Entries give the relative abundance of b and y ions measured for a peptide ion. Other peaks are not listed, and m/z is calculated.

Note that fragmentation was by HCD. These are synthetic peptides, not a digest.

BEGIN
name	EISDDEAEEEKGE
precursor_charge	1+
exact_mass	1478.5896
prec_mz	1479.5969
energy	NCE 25
mz         Rel. Int.  Annotation
333.177    549        y3
462.219    408        y4
591.262    999        y5
689.262    304        b6
720.305    603        y6
760.300    347        b7
791.342    435        y7
889.342    410        b8
920.384    716        y8
1018.385   552        b9
1035.411   634        y9
1147.427   541        b10
END

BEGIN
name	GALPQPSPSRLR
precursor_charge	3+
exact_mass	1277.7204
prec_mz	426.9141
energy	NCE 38
mz         Rel. Int.  Annotation
129.066    88         b2
175.119    148        y1
242.150    34         b3
288.203    42         y2
314.698    162        y5²⁺
339.203    5          b4
358.214    96         y6²⁺
406.741    999        y7²⁺
444.304    9          y3
467.261    5          b5
470.770    125        y8²⁺
519.296    308        y9²⁺
531.336    10         y4
575.838    24         y10²⁺
611.357    172        y11²⁺
628.389    142        y5
715.421    88         y6
812.474    384        y7
940.532    13         y8
END

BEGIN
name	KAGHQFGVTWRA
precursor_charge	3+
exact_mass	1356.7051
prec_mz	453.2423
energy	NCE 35
mz         Rel. Int.  Annotation
197.614    258        b4²⁺
200.139    13         b2
246.156    60         y2
257.161    18         b3
261.643    159        b5²⁺
267.145    28         y4²⁺
335.177    39         b6²⁺
363.688    107        b7²⁺
394.220    419        b4
413.222    11         b8²⁺
432.235    306        y3
482.754    9          y8²⁺
522.278    137        b5
533.283    936        y4
551.283    72         y9²⁺
579.794    48         y10²⁺
615.312    108        y11²⁺
632.352    239        y5
669.347    20         b6
689.373    999        y6
726.368    80         b7
825.437    11         b8
836.441    519        y7
964.500    186        y8
END

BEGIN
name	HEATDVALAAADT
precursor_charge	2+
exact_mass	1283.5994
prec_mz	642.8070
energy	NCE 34
mz         Rel. Int.  Annotation
120.066    98         y1
235.092    170        y2
267.109    113        b2
306.130    22         y3
327.148    53         b6²⁺
338.146    51         b3
362.667    371        b7²⁺
377.167    21         y4
419.209    515        b8²⁺
439.194    17         b4
448.204    14         y5
454.727    264        b9²⁺
490.246    18         b10²⁺
554.221    122        b5
561.288    4          y6
653.289    211        b6
724.326    999        b7
837.410    256        b8
908.447    137        b9
979.484    67         b10
1050.521   24         b11
1165.548   3          b12
END

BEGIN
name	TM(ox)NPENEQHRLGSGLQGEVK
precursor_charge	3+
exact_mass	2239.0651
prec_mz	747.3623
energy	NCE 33
mz         Rel. Int.  Annotation
147.113    95         y1
246.181    120        y2
249.090    24         b2
363.133    94         b3
375.224    15         y3
432.245    73         y4
560.304    27         y5
572.328    32         y11²⁺
640.857    35         y12²⁺
704.886    31         y13²⁺
730.409    13         y7
769.408    48         y14²⁺
826.429    137        y15²⁺
874.463    43         y9
890.950    77         y16²⁺
939.477    999        y17²⁺
987.547    31         y10
997.953    19         b18²⁺
1143.648   23         y11
1280.707   24         y12
END

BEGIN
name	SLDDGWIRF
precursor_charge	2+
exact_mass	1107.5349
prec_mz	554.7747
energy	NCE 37
mz         Rel. Int.  Annotation
166.086    78         y1
201.123    246        b2
316.150    47         b3
322.187    137        y2
435.271    132        y3
621.351    91         y4
678.372    646        y5
793.399    395        y6
908.426    999        y7
1021.510   13         y8
END

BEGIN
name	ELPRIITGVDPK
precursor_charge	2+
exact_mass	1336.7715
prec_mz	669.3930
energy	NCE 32
mz         Rel. Int.  Annotation
147.113    75         y1
243.134    7          b2
244.166    999        y2
359.193    20         y3
496.288    9          b4
515.282    8          y5
548.330    15         y10²⁺
604.872    22         y11²⁺
609.372    6          b5
616.330    11         y6
722.456    12         b6
729.414    3          y7
823.504    11         b7
842.498    4          y8
880.525    17         b8
979.594    50         b9
1094.620   972        b10
1191.673   3          b11
END

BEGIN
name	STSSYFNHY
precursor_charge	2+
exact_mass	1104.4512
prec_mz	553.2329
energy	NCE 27
mz         Rel. Int.  Annotation
182.081    31         y1
189.087    424        b2
276.119    12         b3
319.140    205        y2
363.151    11         b4
372.161    48         y5²⁺
415.677    6          y6²⁺
433.183    133        y3
459.193    27         y7²⁺
509.717    14         y8²⁺
526.214    31         b5
580.251    299        y4
743.315    310        y5
830.347    355        y6
917.379    999        y7
1018.427   22         y8
END

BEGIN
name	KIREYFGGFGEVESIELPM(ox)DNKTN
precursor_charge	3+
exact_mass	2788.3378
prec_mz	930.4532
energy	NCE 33
mz         Rel. Int.  Annotation
133.061    139        y1
234.108    44         y2
362.203    134        y3
398.287    63         b3
418.184    255        y7²⁺
474.726    47         y8²⁺
476.246    240        y4
476.256    240        b8²⁺
527.330    47         b4
549.790    174        b9²⁺
578.301    311        b10²⁺
591.273    91         y5
639.306    71         y11²⁺
642.822    999        b11²⁺
690.393    133        b5
692.356    297        b12²⁺
738.309    96         y6
756.878    261        b13²⁺
800.394    345        b14²⁺
835.361    984        y7
837.462    140        b6
856.936    109        b15²⁺
894.483    133        b7
921.457    149        b16²⁺
948.438    205        y17²⁺
948.445    205        y8
951.505    220        b8
977.999    57         b17²⁺
1077.488   91         y9
1098.573   202        b9
1155.595   124        b10
1277.604   49         y11
1284.637   342        b11
1383.706   62         b12
END

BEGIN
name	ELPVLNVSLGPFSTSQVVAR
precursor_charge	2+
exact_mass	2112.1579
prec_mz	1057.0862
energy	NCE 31
mz         Rel. Int.  Annotation
175.119    82         y1
243.134    112        b2
246.156    84         y2
340.187    127        b3
345.224    100        y3
439.255    206        b4
444.293    49         y4
546.296    20         y10²⁺
552.339    104        b5
572.352    26         y5
574.807    8          y11²⁺
631.349    9          y12²⁺
659.383    57         y6
666.382    78         b6
674.865    16         y13²⁺
724.399    41         y14²⁺
760.431    66         y7
765.451    106        b7
837.962    26         y16²⁺
847.463    99         y8
852.483    36         b8
936.023    167        y18²⁺
965.567    22         b9
994.532    18         y9
1022.588   20         b10
1091.584   509        y10
1148.606   999        y11
1261.690   504        y12
1348.722   886        y13
1447.790   246        y14
1561.833   337        y15
1674.917   140        y16
1773.986   23         y17
1871.039   16         y18
END

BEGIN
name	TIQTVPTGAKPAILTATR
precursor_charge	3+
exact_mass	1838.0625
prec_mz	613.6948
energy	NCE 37
mz         Rel. Int.  Annotation
175.119    61         y1
215.139    115        b2
276.167    7          y2
343.198    43         b3
347.204    18         y3
421.758    33         y8²⁺
444.245    19         b4
448.251    75         y4
485.806    42         y9²⁺
549.835    41         y11²⁺
561.336    99         y5
600.359    84         y12²⁺
639.874    33         b13²⁺
648.885    416        y13²⁺
674.420    71         y6
698.420    53         y14²⁺
745.457    67         y7
748.943    27         y15²⁺
812.973    18         y16²⁺
842.509    999        y8
970.604    115        y9
1041.641   43         y10
1098.663   107        y11
1199.711   75         y12
1278.742   8          b13
1296.763   290        y13
1395.832   8          y14
END

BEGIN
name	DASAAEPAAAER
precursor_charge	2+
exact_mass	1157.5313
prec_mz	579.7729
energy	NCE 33
mz         Rel. Int.  Annotation
175.119    57         y1
187.071    181        b2
274.103    124        b3
304.162    13         y2
307.666    94         y6²⁺
345.140    75         b4
372.188    4          y7²⁺
375.199    34         y3
416.178    76         b5
446.236    31         y4
517.273    30         y5
545.220    26         b6
614.326    999        y6
642.273    2          b7
713.310    2          b8
743.368    308        y7
784.347    2          b9
814.405    420        y8
885.442    154        y9
972.474    93         y10
END

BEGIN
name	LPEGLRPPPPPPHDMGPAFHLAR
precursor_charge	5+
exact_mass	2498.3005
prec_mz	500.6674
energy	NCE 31
mz         Rel. Int.  Annotation
175.119    588        y1
211.144    278        b2
246.156    251        y2
248.653    326        y4²⁺
322.187    126        y5²⁺
359.240    551        y3
406.232    294        y7²⁺
430.753    214        b8²⁺
434.743    345        y8²⁺
450.224    48         y12³⁺
479.279    210        b9²⁺
482.575    125        y13³⁺
496.299    441        y4
500.937    125        b14³⁺
514.926    131        y14³⁺
527.806    49         b10²⁺
557.777    324        y10²⁺
579.628    50         y16³⁺
626.306    573        y11²⁺
643.367    286        y5
674.833    741        y12²⁺
714.405    140        y6
720.714    211        y20³⁺
723.359    999        y13²⁺
763.729    129        y21³⁺
771.885    350        y14²⁺
811.457    311        y7
820.412    66         y15²⁺
868.479    426        y8
999.519    290        y9
1114.546   269        y10
1251.605   65         y11
1348.658   93         y12
END